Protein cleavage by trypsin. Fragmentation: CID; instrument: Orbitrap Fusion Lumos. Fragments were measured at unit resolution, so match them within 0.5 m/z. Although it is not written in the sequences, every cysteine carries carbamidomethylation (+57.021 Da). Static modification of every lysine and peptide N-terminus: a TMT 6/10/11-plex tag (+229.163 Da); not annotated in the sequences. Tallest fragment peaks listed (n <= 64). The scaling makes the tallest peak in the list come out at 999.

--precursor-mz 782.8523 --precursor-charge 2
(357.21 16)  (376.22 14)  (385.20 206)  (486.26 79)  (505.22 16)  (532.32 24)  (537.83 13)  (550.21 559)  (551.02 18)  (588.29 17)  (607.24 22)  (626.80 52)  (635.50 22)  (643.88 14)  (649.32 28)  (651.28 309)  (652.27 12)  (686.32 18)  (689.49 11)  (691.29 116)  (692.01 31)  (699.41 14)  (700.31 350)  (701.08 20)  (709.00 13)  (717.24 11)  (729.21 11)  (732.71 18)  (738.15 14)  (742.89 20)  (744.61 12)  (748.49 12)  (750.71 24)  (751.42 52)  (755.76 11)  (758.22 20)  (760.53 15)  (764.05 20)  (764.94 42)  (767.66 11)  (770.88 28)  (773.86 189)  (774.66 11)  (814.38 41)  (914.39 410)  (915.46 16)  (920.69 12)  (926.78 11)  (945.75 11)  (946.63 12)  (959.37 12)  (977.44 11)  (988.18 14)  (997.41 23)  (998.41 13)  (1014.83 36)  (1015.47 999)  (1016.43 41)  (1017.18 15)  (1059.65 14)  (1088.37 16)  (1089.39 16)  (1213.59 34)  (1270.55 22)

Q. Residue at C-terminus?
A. Phenylalanine, written F.

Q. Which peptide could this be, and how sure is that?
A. ENDYYTPTGEF
Probability correct: 99%

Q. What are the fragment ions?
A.
y5	550.21
y6	651.28
y7	814.38
b4	751.42
b5	914.39
b6	1015.47
b8	1213.59
b9	1270.55
y5-18	532.32
b6-18	997.41
p-18^2+	773.86
y5 isotope	551.02
y6 isotope	652.27
b5 isotope	915.46
b6 isotope	1016.43

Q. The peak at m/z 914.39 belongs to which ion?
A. m/z 914.39 is labelled b5, which refers to the first 5 residues (ENDYY), charge 1+.